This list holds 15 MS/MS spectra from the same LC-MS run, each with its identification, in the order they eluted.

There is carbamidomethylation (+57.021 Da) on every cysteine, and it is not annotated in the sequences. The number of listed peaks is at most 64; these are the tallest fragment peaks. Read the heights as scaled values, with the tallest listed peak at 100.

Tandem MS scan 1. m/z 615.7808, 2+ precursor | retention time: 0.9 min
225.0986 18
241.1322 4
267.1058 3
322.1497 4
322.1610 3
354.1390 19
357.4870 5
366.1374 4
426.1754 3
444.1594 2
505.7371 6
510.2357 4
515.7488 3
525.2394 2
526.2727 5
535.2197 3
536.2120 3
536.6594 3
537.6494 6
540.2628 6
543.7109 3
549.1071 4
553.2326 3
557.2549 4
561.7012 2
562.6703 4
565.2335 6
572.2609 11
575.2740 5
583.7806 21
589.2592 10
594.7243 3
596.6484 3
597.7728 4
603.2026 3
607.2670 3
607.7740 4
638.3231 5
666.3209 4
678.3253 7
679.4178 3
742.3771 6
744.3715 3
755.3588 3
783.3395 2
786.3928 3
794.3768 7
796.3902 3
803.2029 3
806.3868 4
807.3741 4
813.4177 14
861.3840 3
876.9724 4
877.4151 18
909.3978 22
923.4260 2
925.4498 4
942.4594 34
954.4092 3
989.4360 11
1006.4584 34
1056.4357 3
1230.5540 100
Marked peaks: {"y2": 322.15, "y4": 565.23, "y5": 678.33, "y6": 806.39, "y7": 877.42, "y8": 1006.46, "y9^2": 572.26, "b2": 225.10, "b3": 354.14, "b5": 553.23, "b6": 666.32, "b7": 794.38, "b8": 909.40, "b9": 1056.44, "y6-CH4SO": 742.38, "y7-CH4SO": 813.42, "y8-CH4SO": 942.46, "y8-NH3": 989.44, "y9-CH4SO^2": 540.26, "b5-H2O": 535.22, "b5-NH3": 536.21, "a5": 525.24, "a6": 638.32, "precursor-CH4SO^2": 583.78, "precursor-NH3^2": 607.27, "precursor": 1230.55, "precursor-NH3^2 isotope": 607.77}
First choice: SHEAQIQDM[Oxidation]R 0.99
PTMs: oxidation on M9; Mass error: +0.9 ppm

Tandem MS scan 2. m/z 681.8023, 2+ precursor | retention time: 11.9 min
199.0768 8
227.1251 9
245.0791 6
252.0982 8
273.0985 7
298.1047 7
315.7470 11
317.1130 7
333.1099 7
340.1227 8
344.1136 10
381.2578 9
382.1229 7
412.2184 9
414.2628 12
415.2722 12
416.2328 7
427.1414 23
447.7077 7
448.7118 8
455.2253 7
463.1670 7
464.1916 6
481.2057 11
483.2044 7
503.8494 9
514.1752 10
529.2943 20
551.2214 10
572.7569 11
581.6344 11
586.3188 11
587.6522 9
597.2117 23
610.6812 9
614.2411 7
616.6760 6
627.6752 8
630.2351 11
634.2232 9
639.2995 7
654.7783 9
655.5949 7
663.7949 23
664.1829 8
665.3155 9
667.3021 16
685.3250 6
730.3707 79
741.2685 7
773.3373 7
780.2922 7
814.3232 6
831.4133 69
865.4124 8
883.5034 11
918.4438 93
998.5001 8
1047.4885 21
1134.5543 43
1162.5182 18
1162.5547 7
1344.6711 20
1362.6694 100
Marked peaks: {"y4": 414.26, "y5": 529.29, "y6": 586.32, "y8": 730.37, "y9": 831.41, "y10": 918.44, "y11": 1047.49, "y12": 1162.52, "y12-H2O^2": 572.76, "b3-H2O": 298.10, "b4-H2O": 427.14, "b5-H2O": 514.18}
First choice: EADESTGSGDGPIK 0.99
PTMs: none; Mass error: -3.4 ppm

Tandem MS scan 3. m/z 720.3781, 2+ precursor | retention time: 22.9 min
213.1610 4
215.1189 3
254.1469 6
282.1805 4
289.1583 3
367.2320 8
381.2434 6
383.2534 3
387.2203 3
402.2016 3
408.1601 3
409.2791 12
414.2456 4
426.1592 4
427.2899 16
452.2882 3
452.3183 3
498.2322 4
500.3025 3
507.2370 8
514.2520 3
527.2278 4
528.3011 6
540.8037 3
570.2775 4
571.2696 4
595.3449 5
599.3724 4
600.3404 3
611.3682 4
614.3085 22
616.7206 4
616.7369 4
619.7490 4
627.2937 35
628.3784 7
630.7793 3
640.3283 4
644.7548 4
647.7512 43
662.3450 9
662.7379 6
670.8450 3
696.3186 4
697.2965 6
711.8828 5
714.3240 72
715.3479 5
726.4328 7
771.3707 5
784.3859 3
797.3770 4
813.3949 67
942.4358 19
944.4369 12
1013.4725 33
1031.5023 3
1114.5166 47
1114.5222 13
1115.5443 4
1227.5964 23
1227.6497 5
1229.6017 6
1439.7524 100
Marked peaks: {"y3": 289.16, "y6": 570.28, "y7": 627.29, "y8": 714.32, "y9": 813.39, "y10": 942.44, "y11": 1013.47, "y11^2": 507.24, "y12": 1114.52, "y13": 1227.60, "y13^2": 614.31, "y14^2": 670.85, "b2": 213.16, "b4": 427.29, "b7": 726.43, "y8-H2O": 696.32, "y8-NH3": 697.30, "y11-H2O^2": 498.23, "y14-NH3^2": 662.35, "b4-H2O": 409.28, "precursor-NH3^2": 711.88, "precursor": 1439.75}
First choice: VILTAEVSGGSHGGR 0.99
PTMs: none; Mass error: -7.8 ppm

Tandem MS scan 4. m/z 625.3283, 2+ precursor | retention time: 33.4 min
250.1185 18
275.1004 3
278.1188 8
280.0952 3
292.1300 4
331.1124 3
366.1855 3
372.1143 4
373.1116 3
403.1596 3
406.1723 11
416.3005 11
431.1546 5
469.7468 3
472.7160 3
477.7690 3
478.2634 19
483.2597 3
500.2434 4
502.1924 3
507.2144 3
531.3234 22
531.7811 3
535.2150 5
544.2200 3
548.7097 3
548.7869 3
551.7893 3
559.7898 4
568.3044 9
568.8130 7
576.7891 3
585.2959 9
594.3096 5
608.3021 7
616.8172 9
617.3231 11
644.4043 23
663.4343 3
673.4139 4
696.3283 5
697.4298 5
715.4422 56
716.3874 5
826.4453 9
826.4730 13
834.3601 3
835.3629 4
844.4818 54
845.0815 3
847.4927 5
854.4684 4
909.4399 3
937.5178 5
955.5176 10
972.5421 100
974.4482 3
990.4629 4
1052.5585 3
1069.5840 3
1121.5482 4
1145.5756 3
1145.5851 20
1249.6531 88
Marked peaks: {"y3": 416.30, "y4": 531.32, "y5": 644.40, "y6": 715.44, "y7": 844.48, "y8": 972.54, "y9^2": 568.30, "b2": 278.12, "b3": 406.17, "b4": 535.22, "b7": 834.36, "b8": 990.46, "y6-H2O": 697.43, "y7-H2O": 826.47, "y8-NH3": 955.52, "y8-H2O^2": 477.77, "y8-NH3^2": 478.26, "y9-NH3^2": 559.79, "a2": 250.12, "a4": 507.21, "precursor-NH3^2": 616.82, "precursor": 1249.65, "internal YQ": 292.13, "precursor-NH3^2 isotope": 617.32}
First choice: NYQEALDRLK 0.99
PTMs: none; Mass error: -3.4 ppm

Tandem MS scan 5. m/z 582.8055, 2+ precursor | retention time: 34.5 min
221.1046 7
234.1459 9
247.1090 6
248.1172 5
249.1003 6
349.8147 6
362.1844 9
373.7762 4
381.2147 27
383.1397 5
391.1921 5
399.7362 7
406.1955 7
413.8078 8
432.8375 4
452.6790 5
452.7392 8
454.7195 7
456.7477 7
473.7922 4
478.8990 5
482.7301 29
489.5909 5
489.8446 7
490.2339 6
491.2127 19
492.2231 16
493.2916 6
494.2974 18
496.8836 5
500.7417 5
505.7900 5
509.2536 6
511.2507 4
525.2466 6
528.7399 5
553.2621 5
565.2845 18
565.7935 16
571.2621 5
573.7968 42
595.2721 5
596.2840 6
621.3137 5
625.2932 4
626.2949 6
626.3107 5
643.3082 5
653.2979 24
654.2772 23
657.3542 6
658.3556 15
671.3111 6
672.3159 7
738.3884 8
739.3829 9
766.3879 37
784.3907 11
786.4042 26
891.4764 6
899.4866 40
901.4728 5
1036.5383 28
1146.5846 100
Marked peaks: {"y2": 234.15, "y3": 381.21, "y4": 494.30, "y5": 657.35, "y6": 786.40, "y7": 899.49, "y8": 1036.54, "b5": 671.31, "b6": 784.39, "b2-H2O": 248.12, "b2-NH3": 249.10, "b3-NH3": 362.18, "b4-H2O": 490.23, "b5-H2O": 653.30, "b5-NH3": 654.28, "b6-H2O": 766.39, "b8-H2O^2": 500.74, "precursor-H2O^2": 573.80, "internal LEY": 406.20, "internal YIFS": 511.25, "internal EYIF": 553.26}
First choice: QHLEYIFSK 0.99
PTMs: none; Mass error: -0.9 ppm

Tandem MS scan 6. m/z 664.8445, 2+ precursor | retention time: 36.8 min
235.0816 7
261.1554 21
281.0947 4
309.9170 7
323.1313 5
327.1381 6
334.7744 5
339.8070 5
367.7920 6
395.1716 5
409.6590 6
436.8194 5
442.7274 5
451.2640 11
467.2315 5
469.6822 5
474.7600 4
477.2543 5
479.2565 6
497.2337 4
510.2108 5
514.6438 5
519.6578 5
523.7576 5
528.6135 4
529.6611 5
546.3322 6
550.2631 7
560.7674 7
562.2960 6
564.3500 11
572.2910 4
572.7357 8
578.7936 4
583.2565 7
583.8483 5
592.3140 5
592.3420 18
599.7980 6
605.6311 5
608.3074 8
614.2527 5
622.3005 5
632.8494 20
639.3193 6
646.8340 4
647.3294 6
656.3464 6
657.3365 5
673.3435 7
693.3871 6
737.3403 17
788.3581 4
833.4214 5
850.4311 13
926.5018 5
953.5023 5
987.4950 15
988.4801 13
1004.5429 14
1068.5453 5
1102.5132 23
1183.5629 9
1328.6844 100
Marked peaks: {"y2": 261.16, "y6": 737.34, "y7": 850.43, "y8": 987.50, "y9": 1102.51, "y10^2": 608.31, "b4": 479.26, "b5": 592.34, "b6": 693.39, "b8": 953.50, "b8^2": 477.25, "b9": 1068.55, "y6-CH4SO": 673.34, "y7-NH3": 833.42, "y10-NH3^2": 599.80, "a4": 451.26, "a5": 564.35, "precursor-CH4SO^2": 632.85, "precursor-NH3^2": 656.35, "precursor": 1328.68}
First choice: ILDHLTM[Oxidation]IDNK 0.99
PTMs: oxidation on M7; Mass error: -4.6 ppm

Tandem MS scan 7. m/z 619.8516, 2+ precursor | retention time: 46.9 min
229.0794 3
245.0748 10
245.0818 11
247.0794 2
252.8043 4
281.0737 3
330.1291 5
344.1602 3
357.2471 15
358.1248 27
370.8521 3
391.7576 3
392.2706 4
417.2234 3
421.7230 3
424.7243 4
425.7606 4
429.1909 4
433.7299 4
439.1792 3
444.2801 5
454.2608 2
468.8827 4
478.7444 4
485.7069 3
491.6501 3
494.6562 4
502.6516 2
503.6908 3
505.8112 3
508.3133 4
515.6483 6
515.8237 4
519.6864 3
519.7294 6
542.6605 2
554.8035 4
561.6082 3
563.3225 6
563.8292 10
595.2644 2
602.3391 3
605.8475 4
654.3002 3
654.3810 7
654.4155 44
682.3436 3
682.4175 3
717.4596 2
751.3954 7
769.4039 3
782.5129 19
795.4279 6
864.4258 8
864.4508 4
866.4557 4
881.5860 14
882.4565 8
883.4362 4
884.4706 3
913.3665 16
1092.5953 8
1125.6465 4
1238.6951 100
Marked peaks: {"y3": 357.25, "y4": 444.28, "y6": 654.42, "y7": 782.51, "y7^2": 391.76, "y8": 881.59, "y9^2": 505.81, "y10": 1125.65, "y10^2": 563.32, "b2": 229.08, "b3": 358.12, "b6": 682.34, "b7": 795.43, "b8": 882.46, "b10": 1092.60, "b4-H2O": 439.18, "b8-H2O": 864.45, "a3": 330.13, "precursor": 1238.70, "internal EVKP": 454.26, "internal PISPL": 508.31}
First choice: [Acetyl]-ADEVKPISPLK 0.99
PTMs: acetylation on the N-terminus; Mass error: -2.5 ppm

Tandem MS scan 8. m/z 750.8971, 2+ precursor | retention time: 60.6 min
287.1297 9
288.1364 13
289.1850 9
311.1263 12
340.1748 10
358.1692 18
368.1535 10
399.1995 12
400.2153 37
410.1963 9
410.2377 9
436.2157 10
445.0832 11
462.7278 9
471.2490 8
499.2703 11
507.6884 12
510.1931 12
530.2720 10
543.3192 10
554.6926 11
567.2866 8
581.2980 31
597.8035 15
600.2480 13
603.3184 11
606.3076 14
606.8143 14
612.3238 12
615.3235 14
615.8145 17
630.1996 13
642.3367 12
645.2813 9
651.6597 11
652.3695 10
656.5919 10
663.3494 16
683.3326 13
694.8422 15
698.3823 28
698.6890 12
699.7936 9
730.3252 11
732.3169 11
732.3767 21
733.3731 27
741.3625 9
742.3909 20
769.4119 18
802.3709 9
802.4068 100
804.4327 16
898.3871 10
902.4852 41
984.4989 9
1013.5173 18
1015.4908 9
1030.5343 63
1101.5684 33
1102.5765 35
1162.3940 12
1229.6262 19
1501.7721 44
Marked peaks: {"y5": 603.32, "y6": 732.38, "y8": 902.49, "y9": 1030.53, "y10": 1101.57, "y11": 1229.63, "y11^2": 615.32, "b4": 400.22, "b5": 471.25, "b7": 698.38, "b8": 769.41, "y9-NH3": 1013.52, "y11-H2O^2": 606.31, "y11-NH3^2": 606.81, "y12-NH3^2": 642.34, "b6-H2O": 581.30, "precursor-NH3^2": 742.39, "internal SAQA": 358.17, "y10 isotope": 1102.58}
First choice: LSAQAQVAEDILDK 0.90
PTMs: none; Mass error: -2.3 ppm

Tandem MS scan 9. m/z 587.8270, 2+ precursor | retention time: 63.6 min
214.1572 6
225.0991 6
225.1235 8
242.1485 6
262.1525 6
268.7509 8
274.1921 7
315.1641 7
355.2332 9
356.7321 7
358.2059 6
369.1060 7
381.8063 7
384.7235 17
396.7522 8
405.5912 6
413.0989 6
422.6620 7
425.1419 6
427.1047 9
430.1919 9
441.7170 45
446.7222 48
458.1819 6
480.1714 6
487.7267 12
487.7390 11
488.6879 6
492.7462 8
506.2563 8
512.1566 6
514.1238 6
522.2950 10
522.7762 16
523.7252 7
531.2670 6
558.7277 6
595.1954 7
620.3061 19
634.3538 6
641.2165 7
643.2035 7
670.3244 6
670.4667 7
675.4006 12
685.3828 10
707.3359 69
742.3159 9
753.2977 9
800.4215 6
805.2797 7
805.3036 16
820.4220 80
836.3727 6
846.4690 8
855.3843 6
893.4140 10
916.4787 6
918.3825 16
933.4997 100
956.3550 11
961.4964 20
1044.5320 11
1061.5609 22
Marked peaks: {"y4": 506.26, "y5": 620.31, "y6": 707.34, "y7": 820.42, "y8": 933.50, "y9": 1061.56, "b2": 242.15, "b3": 355.23, "b7": 800.42, "y8-NH3": 916.48, "y9-NH3": 1044.53, "y9-NH3^2": 522.78, "b2-NH3": 225.12, "a2": 214.16, "internal ISN": 315.16}
First choice: IQLISNMLDK 0.99
PTMs: none; Mass error: -2.8 ppm

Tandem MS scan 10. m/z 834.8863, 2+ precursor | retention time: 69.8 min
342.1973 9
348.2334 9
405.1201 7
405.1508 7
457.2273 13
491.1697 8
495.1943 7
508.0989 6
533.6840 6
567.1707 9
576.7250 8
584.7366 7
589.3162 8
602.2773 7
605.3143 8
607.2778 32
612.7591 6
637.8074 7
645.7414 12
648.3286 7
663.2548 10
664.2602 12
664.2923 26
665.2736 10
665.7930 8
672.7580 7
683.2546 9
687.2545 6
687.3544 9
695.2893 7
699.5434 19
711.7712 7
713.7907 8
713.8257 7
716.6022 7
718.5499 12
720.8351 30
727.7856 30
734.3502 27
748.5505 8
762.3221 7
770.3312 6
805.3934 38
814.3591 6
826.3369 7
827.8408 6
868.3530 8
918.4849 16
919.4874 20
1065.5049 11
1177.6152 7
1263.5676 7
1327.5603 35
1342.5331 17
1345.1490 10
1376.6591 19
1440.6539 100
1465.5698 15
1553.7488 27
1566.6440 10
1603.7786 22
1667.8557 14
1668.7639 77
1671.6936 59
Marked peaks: {"y5": 605.31, "y6": 734.35, "y7": 805.39, "y8": 918.48, "y9": 1065.50, "y11": 1327.56, "y11^2": 664.29, "y12": 1440.65, "y12^2": 720.84, "y13": 1553.75, "b3": 342.20, "b4": 457.23, "y11-CH4SO": 1263.57, "y12-CH4SO": 1376.66, "precursor": 1668.76}
First choice: DLLDM[Oxidation]M[Oxidation]IAEEESLK 0.99
PTMs: oxidation on M5 and oxidation on M6; Mass error: -3.2 ppm

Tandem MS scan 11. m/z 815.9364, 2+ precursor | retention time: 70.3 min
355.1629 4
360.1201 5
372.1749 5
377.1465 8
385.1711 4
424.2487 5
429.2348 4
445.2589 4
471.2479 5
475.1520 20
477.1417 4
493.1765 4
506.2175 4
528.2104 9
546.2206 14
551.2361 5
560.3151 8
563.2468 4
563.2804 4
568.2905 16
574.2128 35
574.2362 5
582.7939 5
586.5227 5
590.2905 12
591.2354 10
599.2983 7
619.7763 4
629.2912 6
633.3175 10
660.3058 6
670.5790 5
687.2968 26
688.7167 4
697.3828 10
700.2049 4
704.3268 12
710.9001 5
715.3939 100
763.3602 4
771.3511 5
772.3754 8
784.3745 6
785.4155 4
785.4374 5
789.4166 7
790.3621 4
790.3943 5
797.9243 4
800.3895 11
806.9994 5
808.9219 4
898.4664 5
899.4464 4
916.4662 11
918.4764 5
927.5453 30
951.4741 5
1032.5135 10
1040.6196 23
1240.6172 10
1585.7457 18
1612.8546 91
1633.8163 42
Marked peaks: {"y7": 715.39, "y9": 927.55, "y10": 1040.62, "b3": 377.15, "b5": 591.24, "b6": 704.33, "b8": 916.47, "y4-NH3": 429.23, "y7-H2O": 697.38, "b3-NH3": 360.12, "b4-NH3": 475.15, "b5-NH3": 574.21, "b6-NH3": 687.30, "b7-NH3": 800.39, "b8-H2O": 898.47, "b8-NH3": 899.45, "a5": 563.25, "internal PATD": 385.17}
First choice: QM[Oxidation]TDVLLVPATDALK 0.90
PTMs: oxidation on M2; Mass error: -4.0 ppm
Probably mixed in: ELEVQLEDAVAEASK (2+), giving b3 372.17, b5 599.30, y8 790.39, y10 1032.51

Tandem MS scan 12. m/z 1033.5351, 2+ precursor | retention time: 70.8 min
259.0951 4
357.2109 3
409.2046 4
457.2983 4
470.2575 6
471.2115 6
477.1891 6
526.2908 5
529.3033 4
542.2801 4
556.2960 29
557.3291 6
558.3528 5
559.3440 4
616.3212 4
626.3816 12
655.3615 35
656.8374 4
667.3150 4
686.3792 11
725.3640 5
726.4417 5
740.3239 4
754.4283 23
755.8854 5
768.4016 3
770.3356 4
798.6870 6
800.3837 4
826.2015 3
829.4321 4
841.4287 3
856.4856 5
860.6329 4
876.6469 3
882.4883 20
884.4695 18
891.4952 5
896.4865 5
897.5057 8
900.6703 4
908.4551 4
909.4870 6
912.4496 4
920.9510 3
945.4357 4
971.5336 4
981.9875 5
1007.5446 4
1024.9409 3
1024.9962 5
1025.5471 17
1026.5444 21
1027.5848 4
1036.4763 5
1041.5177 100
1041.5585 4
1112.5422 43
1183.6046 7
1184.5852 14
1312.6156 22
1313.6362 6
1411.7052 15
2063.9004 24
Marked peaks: {"y5": 557.33, "y6": 686.38, "y9": 1041.52, "y10": 1112.54, "y11": 1183.60, "y12": 1312.62, "y13": 1411.71, "y14^2": 755.89, "b5": 556.30, "b6": 655.36, "b7": 754.43, "b10": 1025.55, "b10-H2O": 1007.54, "b10 isotope": 1026.54}
First choice: LLEEAVVEAAPEEETLAPR 0.90
PTMs: none; Mass error: -1.1 ppm

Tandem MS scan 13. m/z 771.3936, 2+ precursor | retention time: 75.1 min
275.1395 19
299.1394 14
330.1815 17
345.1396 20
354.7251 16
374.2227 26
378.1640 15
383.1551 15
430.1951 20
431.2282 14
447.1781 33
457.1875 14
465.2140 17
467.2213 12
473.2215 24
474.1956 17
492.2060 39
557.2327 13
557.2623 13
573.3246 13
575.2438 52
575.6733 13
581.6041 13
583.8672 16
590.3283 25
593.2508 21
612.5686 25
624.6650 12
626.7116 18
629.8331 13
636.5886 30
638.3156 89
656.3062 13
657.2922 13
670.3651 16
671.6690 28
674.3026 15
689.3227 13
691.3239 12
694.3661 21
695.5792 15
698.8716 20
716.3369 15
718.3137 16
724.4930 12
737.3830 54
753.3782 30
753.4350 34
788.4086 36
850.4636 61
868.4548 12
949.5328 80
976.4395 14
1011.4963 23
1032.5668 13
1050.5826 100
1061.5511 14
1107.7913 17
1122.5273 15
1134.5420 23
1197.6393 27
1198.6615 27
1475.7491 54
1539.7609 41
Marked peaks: {"y5": 638.32, "y6": 737.38, "y7": 850.46, "y8": 949.53, "y9": 1050.58, "y10": 1197.64, "b4": 345.14, "b5": 492.21, "b6": 593.25, "y9-H2O": 1032.57, "y10-H2O^2": 590.33, "b5-H2O": 474.20, "b6-H2O": 575.24, "b7-H2O": 674.30}
First choice: ESGAFTVLVDNYVK 0.90
PTMs: none; Mass error: -3.0 ppm

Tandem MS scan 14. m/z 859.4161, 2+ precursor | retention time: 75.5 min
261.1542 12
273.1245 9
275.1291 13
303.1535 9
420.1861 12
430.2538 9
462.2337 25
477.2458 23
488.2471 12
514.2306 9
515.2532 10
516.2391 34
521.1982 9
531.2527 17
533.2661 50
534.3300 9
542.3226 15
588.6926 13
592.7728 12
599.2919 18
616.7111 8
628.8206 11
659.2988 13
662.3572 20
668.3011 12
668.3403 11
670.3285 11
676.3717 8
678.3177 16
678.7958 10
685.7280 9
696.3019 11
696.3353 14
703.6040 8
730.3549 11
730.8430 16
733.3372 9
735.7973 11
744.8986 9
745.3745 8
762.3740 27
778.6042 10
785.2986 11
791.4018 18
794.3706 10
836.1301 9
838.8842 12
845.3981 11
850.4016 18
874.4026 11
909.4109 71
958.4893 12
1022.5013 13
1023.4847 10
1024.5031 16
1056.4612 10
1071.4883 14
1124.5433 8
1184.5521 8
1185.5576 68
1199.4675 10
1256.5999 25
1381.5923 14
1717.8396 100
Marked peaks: {"y4": 477.25, "y7": 762.37, "y8": 909.41, "y9": 1022.50, "y10": 1185.56, "y11": 1256.60, "b2": 261.15, "b4": 462.23, "b5": 533.27, "b6": 696.34, "b9": 1071.49, "b10": 1184.55, "y14-NH3^2": 794.37, "b5-H2O": 515.25, "b5-NH3": 516.24, "b6-H2O": 678.32, "b7-H2O": 791.40, "a6": 668.34, "precursor-H2O^2": 850.40, "internal FSNA": 420.19}
First choice: LFSNAYLM[Oxidation]DLGGCIK 0.99
PTMs: oxidation on M8; Mass error: -2.3 ppm

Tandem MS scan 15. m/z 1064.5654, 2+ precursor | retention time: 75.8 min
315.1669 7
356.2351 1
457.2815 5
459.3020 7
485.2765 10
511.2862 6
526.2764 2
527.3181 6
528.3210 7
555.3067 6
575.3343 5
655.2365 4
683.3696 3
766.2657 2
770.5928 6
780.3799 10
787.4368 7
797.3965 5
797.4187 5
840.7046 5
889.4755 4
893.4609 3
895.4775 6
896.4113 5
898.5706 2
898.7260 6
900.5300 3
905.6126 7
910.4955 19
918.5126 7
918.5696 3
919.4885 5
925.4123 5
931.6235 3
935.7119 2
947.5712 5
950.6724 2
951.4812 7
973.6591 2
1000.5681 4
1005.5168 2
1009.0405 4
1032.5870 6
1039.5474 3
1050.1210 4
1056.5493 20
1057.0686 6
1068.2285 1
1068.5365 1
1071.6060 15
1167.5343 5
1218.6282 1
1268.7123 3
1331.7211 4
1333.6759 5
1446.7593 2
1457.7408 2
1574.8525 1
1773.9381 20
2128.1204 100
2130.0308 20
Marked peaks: {"y9": 1000.57, "y10": 1071.61, "y11": 1218.63, "y12": 1331.72, "y16": 1773.94, "y17^2": 951.48, "b5": 555.31, "b6": 683.37, "b7": 797.42, "b8": 910.50, "y17-CH4SO^2": 919.49, "b7-NH3": 780.38, "b8-NH3": 893.46, "a5": 527.32, "precursor": 2128.12, "internal TNV": 315.17}
First choice: ILQEAQNLM[Oxidation]ALTNVDTPLK 0.90
PTMs: oxidation on M9; Mass error: -3.9 ppm

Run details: The sample derives from Bos taurus. Protease used: trypsin. Analysis was carried out on timsTOF Pro.